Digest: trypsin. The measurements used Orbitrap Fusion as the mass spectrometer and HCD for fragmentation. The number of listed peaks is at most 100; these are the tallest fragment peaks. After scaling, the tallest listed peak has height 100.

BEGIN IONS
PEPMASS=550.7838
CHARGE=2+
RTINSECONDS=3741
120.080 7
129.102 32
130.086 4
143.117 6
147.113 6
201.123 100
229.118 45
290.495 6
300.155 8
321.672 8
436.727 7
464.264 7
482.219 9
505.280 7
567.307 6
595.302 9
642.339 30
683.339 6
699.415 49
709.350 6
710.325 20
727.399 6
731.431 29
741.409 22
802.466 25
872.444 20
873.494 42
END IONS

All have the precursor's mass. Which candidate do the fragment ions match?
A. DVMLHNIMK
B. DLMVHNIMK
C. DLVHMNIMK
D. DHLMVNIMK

B, i.e. DLMVHNIMK.

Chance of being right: 0.99
Interpreted peaks:
* 129.102 = y1-H2O
* 130.086 = y1-NH3
* 147.113 = y1
* 201.123 = a2
* 229.118 = b2
* 321.672 = y5++
* 436.727 = y7++
* 464.264 = int(VHNI)
* 482.219 = int(MVHN)
* 505.280 = y4
* 642.339 = y5
* 710.325 = b6
* 741.409 = y6
* 872.444 = y7